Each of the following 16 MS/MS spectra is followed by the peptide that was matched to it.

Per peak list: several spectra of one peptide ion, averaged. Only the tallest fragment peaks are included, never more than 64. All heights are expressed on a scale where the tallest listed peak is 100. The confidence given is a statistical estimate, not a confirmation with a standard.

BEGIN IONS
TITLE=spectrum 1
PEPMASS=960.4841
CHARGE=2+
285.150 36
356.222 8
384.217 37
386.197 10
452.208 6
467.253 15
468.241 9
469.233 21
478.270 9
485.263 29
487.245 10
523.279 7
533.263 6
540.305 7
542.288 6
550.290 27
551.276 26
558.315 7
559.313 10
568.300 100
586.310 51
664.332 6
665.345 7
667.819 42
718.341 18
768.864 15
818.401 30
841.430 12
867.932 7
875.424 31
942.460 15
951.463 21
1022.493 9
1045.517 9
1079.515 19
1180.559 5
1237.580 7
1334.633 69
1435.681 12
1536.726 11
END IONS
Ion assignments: 478.270 -> y4; 664.332 -> y6; 818.401 -> y8; 875.424 -> y9; 1022.493 -> y10; 1079.515 -> y11; 1180.559 -> y12; 1237.580 -> y13; 1334.633 -> y14; 667.819 -> y14++; 1435.681 -> y15; 718.341 -> y15++; 1536.726 -> y16; 768.864 -> y16++; 867.932 -> y18++; 285.150 -> b3; 384.217 -> b4; 485.263 -> b5; 586.310 -> b6; 841.430 -> b9; 1045.517 -> b11; 467.253 -> b5-H2O; 468.241 -> b5-NH3; 568.300 -> b6-H2O; 356.222 -> a4; 558.315 -> a6; 951.463 -> parent-H2O++
Interpretation: ANVVTTPGTGFGPGGEGFVR
Reliability: high
Theoretical neutral mass: 1918.9537 Da | Share of listed intensity explained: 80% | Cleavages seen: 13 of 19

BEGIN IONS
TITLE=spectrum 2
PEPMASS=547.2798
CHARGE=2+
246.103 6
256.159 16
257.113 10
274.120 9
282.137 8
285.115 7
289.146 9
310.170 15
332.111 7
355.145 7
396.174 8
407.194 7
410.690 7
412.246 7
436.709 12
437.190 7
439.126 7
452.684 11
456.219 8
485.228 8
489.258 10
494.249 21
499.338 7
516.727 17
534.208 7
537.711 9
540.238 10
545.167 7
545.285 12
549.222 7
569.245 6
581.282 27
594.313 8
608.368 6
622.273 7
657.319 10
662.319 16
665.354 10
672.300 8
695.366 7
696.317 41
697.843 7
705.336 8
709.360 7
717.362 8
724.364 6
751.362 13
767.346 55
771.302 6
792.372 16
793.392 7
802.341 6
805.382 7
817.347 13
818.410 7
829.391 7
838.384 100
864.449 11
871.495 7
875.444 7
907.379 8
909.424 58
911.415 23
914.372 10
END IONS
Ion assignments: 310.170 -> y2; 494.249 -> y4; 581.282 -> y5; 696.317 -> y6; 767.346 -> y7; 838.384 -> y8; 909.424 -> y9; 256.159 -> b3; 282.137 -> y5-H2O++; 410.690 -> y8-H2O++
Interpretation: ALAAADSPSYK
Reliability: high
Theoretical neutral mass: 1092.5451 Da | Share of listed intensity explained: 42% | Cleavages seen: 7 of 10

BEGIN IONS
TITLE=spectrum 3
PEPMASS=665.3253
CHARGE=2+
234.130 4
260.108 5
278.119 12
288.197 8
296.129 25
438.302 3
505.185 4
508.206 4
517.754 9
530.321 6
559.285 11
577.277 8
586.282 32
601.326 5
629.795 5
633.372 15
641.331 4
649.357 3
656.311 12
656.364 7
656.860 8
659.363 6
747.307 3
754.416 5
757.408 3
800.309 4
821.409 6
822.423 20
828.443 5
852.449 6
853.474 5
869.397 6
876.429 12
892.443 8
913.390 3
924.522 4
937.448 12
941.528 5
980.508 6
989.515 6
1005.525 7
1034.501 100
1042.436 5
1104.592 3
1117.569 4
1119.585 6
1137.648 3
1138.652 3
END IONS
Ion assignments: 288.197 -> y2; 530.321 -> y4; 659.363 -> y5; 822.423 -> y6; 937.448 -> y7; 1034.501 -> y8; 517.754 -> y8++; 586.282 -> y9++; 629.795 -> y10++; 296.129 -> b3; 508.206 -> b5; 800.309 -> b7; 913.390 -> b8; 1042.436 -> b9; 577.277 -> y9-H2O++; 278.119 -> b3-H2O; 656.311 -> parent-H2O++; 505.185 -> internal-PDYE; 747.307 -> internal-PDYEIE
Interpretation: ASHPDYEIELR
Reliability: high
Theoretical neutral mass: 1328.6361 Da | Share of listed intensity explained: 62% | Cleavages seen: 9 of 10

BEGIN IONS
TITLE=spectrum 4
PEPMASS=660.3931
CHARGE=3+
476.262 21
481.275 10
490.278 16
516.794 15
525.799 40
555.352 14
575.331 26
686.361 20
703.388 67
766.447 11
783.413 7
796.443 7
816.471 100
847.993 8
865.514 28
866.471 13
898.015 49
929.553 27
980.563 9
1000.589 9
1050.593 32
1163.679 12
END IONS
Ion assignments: 476.262 -> y4; 575.331 -> y5; 703.388 -> y6; 816.471 -> y7; 929.553 -> y8; 1000.589 -> y9; 898.015 -> y17++; 555.352 -> b5; 766.447 -> b8; 865.514 -> b9; 490.278 -> b10++; 1050.593 -> b11; 525.799 -> b11++; 1163.679 -> b12; 686.361 -> y6-NH3; 481.275 -> b10-H2O++; 516.794 -> b11-H2O++
Interpretation: ALTLRPGGVNAIIQVTDLK
Reliability: high
Theoretical neutral mass: 1978.1575 Da | Share of listed intensity explained: 92% | Cleavages seen: 10 of 18

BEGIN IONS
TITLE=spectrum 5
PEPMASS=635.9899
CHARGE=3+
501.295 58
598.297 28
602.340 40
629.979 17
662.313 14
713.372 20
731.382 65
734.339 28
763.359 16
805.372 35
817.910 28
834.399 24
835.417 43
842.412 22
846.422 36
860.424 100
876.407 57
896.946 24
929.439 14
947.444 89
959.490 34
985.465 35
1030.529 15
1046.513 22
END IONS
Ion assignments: 501.295 -> y4; 602.340 -> y5; 731.382 -> y6; 860.424 -> y7; 959.490 -> y8; 1030.529 -> y9; 817.910 -> y15++; 846.422 -> y16++; 896.946 -> y17++; 598.297 -> y17+++; 734.339 -> b7; 805.372 -> b8; 876.407 -> b9; 947.444 -> b10; 1046.513 -> b11; 713.372 -> y6-H2O; 842.412 -> y7-H2O; 929.439 -> b10-H2O; 629.979 -> parent-H2O+++
Interpretation: [Acetyl]-ATGPEHVAAAVEETPEKK
Reliability: high
Theoretical neutral mass: 1904.9480 Da | Share of listed intensity explained: 85% | Cleavages seen: 11 of 17

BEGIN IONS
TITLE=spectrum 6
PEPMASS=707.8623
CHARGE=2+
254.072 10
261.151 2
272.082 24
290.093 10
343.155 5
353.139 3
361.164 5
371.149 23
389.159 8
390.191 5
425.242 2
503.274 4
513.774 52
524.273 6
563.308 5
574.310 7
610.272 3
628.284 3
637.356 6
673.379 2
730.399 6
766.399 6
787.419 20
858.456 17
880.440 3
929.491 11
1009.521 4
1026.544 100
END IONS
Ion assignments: 261.151 -> y2; 390.191 -> y3; 503.274 -> y4; 574.310 -> y5; 673.379 -> y6; 730.399 -> y7; 787.419 -> y8; 858.456 -> y9; 929.491 -> y10; 1026.544 -> y11; 513.774 -> y11++; 563.308 -> y12++; 290.093 -> b3; 389.159 -> b4; 628.284 -> b7; 1009.521 -> y11-NH3; 272.082 -> b3-H2O; 371.149 -> b4-H2O; 610.272 -> b7-H2O; 361.164 -> a4
Interpretation: DSSVPAAGGVAIENK
Reliability: high
Theoretical neutral mass: 1413.7100 Da | Share of listed intensity explained: 88% | Cleavages seen: 11 of 14 | Species: Zea mays

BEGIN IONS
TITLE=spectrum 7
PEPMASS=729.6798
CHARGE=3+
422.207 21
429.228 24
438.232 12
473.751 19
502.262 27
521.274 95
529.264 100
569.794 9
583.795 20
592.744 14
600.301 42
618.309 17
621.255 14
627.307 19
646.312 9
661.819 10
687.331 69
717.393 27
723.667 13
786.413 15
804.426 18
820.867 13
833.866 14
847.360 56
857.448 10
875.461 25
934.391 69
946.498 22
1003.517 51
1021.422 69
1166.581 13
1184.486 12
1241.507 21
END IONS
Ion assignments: 529.264 -> y5; 600.301 -> y6; 687.331 -> y7; 847.360 -> y8; 934.391 -> y9; 1021.422 -> y10; 1184.486 -> y11; 592.744 -> y11++; 1241.507 -> y12; 621.255 -> y12++; 833.866 -> y17++; 422.207 -> b4; 521.274 -> b5; 717.393 -> b7; 804.426 -> b8; 875.461 -> b9; 438.232 -> b9++; 946.498 -> b10; 473.751 -> b10++; 1003.517 -> b11; 502.262 -> b11++; 1166.581 -> b12; 583.795 -> b12++; 627.307 -> b13++; 786.413 -> b8-H2O; 857.448 -> b9-H2O; 429.228 -> b9-H2O++; 618.309 -> b13-H2O++; 661.819 -> b14-H2O++; 820.867 -> b17-H2O++; 723.667 -> parent-H2O+++
Interpretation: AHNVVPVSAAGYSSC[Carbamidomethyl]SAPEGAR
Reliability: high
Theoretical neutral mass: 2186.0175 Da | Share of listed intensity explained: 98% | Cleavages seen: 13 of 21

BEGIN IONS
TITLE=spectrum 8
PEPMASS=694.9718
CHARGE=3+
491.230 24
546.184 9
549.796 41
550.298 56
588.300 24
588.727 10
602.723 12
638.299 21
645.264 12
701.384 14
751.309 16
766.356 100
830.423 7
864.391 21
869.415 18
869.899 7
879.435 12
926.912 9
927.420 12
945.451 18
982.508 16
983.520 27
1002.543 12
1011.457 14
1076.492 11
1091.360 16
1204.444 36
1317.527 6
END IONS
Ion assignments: 491.230 -> y4; 638.299 -> y5; 766.356 -> y7; 879.435 -> y8; 926.912 -> y16++; 1091.360 -> b9; 546.184 -> b9++; 1204.444 -> b10; 602.723 -> b10++; 1317.527 -> b11; 927.420 -> y16++ 13C
Interpretation: DDDTNFHMDLIAGFANMR
Reliability: fairly high
Theoretical neutral mass: 2081.8935 Da | Share of listed intensity explained: 44% | Cleavages seen: 6 of 17

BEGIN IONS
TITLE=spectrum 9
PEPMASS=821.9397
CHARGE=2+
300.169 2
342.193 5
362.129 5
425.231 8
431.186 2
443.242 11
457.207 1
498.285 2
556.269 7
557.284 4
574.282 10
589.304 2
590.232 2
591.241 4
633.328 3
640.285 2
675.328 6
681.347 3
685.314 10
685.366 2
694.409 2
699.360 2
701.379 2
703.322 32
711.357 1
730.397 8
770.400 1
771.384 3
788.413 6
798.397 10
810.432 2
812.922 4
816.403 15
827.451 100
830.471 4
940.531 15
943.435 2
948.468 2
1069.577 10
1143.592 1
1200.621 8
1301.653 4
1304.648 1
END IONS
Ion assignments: 730.397 -> y7; 827.451 -> y8; 940.531 -> y9; 1069.577 -> y10; 1200.621 -> y11; 1301.653 -> y12; 342.193 -> b3; 443.242 -> b4; 574.282 -> b5; 703.322 -> b6; 816.403 -> b7; 810.432 -> y8-NH3; 699.360 -> y13-NH3++; 425.231 -> b4-H2O; 556.269 -> b5-H2O; 685.314 -> b6-H2O; 798.397 -> b7-H2O; 675.328 -> a6; 788.413 -> a7; 812.922 -> parent-H2O++; 362.129 -> internal-TME
Interpretation: DLLTMELPPGNTLTK
Reliability: fairly high
Theoretical neutral mass: 1641.8648 Da | Share of listed intensity explained: 85% | Cleavages seen: 6 of 14 | Species: Zea mays

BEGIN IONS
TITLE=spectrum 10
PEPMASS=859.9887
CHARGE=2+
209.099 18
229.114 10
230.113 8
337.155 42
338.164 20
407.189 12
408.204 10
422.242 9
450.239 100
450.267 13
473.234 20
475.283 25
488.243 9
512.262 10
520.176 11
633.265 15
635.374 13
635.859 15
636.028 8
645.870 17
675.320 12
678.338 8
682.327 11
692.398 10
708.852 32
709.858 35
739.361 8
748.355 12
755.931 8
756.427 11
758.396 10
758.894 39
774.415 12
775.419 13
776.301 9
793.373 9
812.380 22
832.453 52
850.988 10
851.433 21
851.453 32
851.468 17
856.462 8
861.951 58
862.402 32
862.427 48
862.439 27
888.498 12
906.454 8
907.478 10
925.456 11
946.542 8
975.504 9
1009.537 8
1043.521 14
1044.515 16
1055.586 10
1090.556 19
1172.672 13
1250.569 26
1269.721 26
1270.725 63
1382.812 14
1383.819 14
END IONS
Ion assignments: 832.453 -> y8; 1172.672 -> y12; 1269.721 -> y13; 635.374 -> y13++; 1382.812 -> y14; 755.931 -> y15++; 209.099 -> b2; 337.155 -> b3; 450.239 -> b4; 774.415 -> b8; 1055.586 -> b11; 756.427 -> b8-H2O; 422.242 -> a4; 850.988 -> parent-H2O++; 851.468 -> parent-NH3++; 338.164 -> b3 13C; 1383.819 -> y14 13C
Interpretation: AHQLPGGLLPAGITAFR
Reliability: fairly high
Theoretical neutral mass: 1717.9628 Da | Share of listed intensity explained: 32% | Cleavages seen: 7 of 16

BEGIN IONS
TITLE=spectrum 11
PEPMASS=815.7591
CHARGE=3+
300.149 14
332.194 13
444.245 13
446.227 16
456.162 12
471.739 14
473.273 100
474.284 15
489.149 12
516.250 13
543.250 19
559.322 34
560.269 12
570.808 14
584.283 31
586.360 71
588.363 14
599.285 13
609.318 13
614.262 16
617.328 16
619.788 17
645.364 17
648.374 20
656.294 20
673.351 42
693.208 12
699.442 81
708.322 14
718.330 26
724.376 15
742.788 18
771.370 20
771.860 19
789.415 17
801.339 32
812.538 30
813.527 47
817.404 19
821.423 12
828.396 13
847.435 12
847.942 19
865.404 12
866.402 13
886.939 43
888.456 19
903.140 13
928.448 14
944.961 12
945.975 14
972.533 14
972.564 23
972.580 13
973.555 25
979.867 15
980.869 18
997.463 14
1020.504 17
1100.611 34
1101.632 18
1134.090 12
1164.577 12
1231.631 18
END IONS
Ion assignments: 473.273 -> y4; 586.360 -> y5; 699.442 -> y6; 812.538 -> y7; 972.564 -> y8; 1100.611 -> y9; 1231.631 -> y10; 886.939 -> y15++; 446.227 -> b4; 559.322 -> b5; 673.351 -> b6; 997.463 -> b9-NH3; 645.364 -> a6; 456.162 -> internal-NPDE; 474.284 -> y4 13C; 973.555 -> y8 13C; 1101.632 -> y9 13C
Interpretation: ALNFINPDELSMQC[Carbamidomethyl]ILIALNR
Reliability: high
Theoretical neutral mass: 2444.2556 Da | Share of listed intensity explained: 43% | Cleavages seen: 10 of 20 | Species: Zea mays

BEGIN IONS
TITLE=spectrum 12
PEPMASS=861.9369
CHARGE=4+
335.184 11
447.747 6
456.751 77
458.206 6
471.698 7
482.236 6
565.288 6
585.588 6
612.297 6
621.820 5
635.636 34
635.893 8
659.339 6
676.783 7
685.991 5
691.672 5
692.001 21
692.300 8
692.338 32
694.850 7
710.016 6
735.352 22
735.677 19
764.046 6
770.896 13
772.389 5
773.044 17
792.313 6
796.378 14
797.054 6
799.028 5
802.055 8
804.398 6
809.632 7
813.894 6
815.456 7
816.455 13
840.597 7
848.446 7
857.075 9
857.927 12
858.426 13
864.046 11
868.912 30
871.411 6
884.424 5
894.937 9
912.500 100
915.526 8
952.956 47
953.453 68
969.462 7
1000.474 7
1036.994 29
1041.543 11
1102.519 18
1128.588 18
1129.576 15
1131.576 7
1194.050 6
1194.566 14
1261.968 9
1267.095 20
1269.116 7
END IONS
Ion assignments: 335.184 -> y3; 815.456 -> y8; 912.500 -> y9; 456.751 -> y9++; 1041.543 -> y10; 1128.588 -> y11; 770.896 -> y15++; 1000.474 -> y19++; 735.352 -> b7; 969.462 -> b9; 868.912 -> b15++; 952.956 -> b17++; 635.636 -> b17+++; 1036.994 -> b19++; 691.672 -> b19+++; 1102.519 -> b20++; 773.044 -> b21+++; 802.055 -> b22+++; 1267.095 -> b23++; 447.747 -> y9-H2O++; 796.378 -> b14-NH3++; 1194.050 -> b22-NH3++; 953.453 -> b17++ 13C; 1129.576 -> y11 13C; 1194.566 -> b22-NH3++ 13C
Interpretation: ARDPPTPAYPHIEYQPAPAMLSEPPQAALTSK
Reliability: fairly high
Theoretical neutral mass: 3443.7184 Da | Share of listed intensity explained: 64% | Cleavages seen: 12 of 31

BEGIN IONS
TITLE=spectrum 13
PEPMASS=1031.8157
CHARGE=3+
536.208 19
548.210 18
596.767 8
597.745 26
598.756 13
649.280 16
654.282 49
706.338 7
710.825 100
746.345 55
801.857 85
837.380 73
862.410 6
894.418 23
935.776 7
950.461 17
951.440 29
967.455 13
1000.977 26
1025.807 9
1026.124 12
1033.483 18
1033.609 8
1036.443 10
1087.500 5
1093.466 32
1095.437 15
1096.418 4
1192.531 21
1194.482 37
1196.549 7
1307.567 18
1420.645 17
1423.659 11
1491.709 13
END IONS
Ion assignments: 536.208 -> y4; 649.280 -> y5; 1036.443 -> y8; 1093.466 -> y9; 1192.531 -> y10; 596.767 -> y10++; 801.857 -> y14++; 837.380 -> y15++; 950.461 -> y17++; 1196.549 -> y21++; 548.210 -> b9++; 1194.482 -> b10; 597.745 -> b10++; 1307.567 -> b11; 654.282 -> b11++; 1420.645 -> b12; 710.825 -> b12++; 746.345 -> b13++; 951.440 -> b17++; 1000.977 -> b18++; 1025.807 -> parent-H2O+++; 1026.124 -> parent-NH3+++
Interpretation: DVDKEDDMFVLIAPQNAVGNC[Carbamidomethyl]IIDDMR
Reliability: fairly high
Theoretical neutral mass: 3092.4253 Da | Share of listed intensity explained: 82% | Cleavages seen: 11 of 26

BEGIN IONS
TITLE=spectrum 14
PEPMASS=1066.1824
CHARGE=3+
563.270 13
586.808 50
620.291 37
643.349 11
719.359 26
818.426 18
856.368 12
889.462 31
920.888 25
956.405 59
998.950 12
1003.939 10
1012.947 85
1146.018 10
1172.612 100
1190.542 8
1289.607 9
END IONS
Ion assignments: 563.270 -> y6; 620.291 -> y7; 719.359 -> y8; 818.426 -> y9; 889.462 -> y10; 1172.612 -> y13; 586.808 -> y13++; 643.349 -> y14++; 856.368 -> b18++; 920.888 -> b19++; 956.405 -> b20++; 1012.947 -> b21++; 1003.939 -> b21-H2O++
Interpretation: AC[Carbamidomethyl]TVLGDHGGGGGEGSLWEALPSVAVVGGQSSGK
Reliability: fairly high
Theoretical neutral mass: 3195.5255 Da | Share of listed intensity explained: 93% | Cleavages seen: 9 of 33

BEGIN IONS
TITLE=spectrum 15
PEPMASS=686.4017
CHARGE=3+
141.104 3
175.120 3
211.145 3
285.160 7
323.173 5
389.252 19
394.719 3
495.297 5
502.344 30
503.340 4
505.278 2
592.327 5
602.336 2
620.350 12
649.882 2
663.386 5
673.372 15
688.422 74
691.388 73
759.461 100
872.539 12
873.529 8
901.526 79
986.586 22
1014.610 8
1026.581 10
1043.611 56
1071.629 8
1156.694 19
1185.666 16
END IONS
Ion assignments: 175.120 -> y1; 389.252 -> y3; 502.344 -> y4; 688.422 -> y5; 759.461 -> y6; 872.539 -> y7; 986.586 -> y8; 1043.611 -> y9; 1156.694 -> y10; 323.173 -> b4; 592.327 -> b7; 691.388 -> b8; 901.526 -> b10; 1014.610 -> b11; 1071.629 -> b12; 1185.666 -> b13; 1026.581 -> y9-NH3; 673.372 -> b8-H2O; 141.104 -> a2; 663.386 -> a8; 873.529 -> a10; 211.145 -> internal-PI; 285.160 -> internal-IGN; 495.297 -> internal-PIIGN; 503.340 -> y4 13C
Interpretation: APPGPATVPIIGNLAWLTLR
Reliability: high
Theoretical neutral mass: 2056.1833 Da | Share of listed intensity explained: 97% | Cleavages seen: 12 of 19

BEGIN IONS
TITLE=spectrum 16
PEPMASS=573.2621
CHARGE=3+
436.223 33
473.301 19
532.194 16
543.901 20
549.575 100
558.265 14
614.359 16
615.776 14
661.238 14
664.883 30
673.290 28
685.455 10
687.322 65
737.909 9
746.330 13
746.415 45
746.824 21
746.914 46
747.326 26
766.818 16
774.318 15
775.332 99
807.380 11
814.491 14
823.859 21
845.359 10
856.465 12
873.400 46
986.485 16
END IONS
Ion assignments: 436.223 -> y3; 687.322 -> y5; 873.400 -> y6; 986.485 -> y7; 558.265 -> y8++; 615.776 -> y9++; 673.290 -> y10++; 746.824 -> y11++; 775.332 -> y12++; 823.859 -> y13++; 549.575 -> y13+++; 845.359 -> b8; 766.818 -> y12-NH3++; 532.194 -> internal-PGFDD; 661.238 -> internal-PGFDDE; 747.326 -> y11++ 13C
Interpretation: APGFDDELWNHFNR
Reliability: high
Theoretical neutral mass: 1716.7645 Da | Share of listed intensity explained: 67% | Cleavages seen: 10 of 13

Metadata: In terms of species, the sample is from Zea mays. The method of fragmentation was CID.